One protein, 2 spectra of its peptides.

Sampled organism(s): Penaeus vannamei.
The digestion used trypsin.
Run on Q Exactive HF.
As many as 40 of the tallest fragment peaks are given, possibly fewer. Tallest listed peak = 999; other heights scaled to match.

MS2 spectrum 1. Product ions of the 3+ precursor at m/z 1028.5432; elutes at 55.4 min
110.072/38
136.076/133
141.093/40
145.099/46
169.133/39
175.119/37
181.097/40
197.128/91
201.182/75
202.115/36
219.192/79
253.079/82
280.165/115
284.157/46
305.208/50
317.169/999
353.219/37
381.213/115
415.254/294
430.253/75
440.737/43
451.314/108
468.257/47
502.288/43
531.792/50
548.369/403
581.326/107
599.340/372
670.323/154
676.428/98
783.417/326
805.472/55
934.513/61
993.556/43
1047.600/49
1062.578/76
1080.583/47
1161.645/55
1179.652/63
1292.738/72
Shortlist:
#1 [iTRAQ8plex]-YSDIPISVIYYGPTYLEEGAPK[iTRAQ8plex]: 0.90
Annotation: imm Y = 136.08 | y1 = 451.31 | y2 = 548.37 | y4 = 676.43 | b4 = 783.42 | y5 = 805.47 | y6 = 934.51 | b6 = 993.56 | y7 = 1047.60 | b7-H2O = 1062.58 | b7 = 1080.58 | b8-H2O = 1161.65 | b8 = 1179.65 | b9 = 1292.74

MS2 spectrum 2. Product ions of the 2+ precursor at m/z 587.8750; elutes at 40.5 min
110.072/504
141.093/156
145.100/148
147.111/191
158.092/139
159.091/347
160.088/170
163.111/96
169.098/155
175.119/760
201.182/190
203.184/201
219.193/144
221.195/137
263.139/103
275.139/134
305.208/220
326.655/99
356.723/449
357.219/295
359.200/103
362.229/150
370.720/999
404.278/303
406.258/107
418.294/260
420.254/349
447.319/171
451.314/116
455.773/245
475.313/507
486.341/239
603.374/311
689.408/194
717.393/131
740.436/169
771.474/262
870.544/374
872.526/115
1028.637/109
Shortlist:
#1 [iTRAQ8plex]-VAVDVVLR: 0.95
Annotation: y1-NH3 = 158.09 | y1 = 175.12 | b1 = 404.28 | a2 = 447.32 | b2 = 475.31 | y4 = 486.34 | b4 = 689.41 | y7 = 771.47

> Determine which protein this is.
Acylamino-acid-releasing enzyme (C7M84_013419, A0A423SW39).

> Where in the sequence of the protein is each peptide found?
VAVDVVLR (331-338), YSDIPISVIYYGPTYLEEGAPK (416-437).

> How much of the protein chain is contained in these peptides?
30 of the 651 residues, or 5%.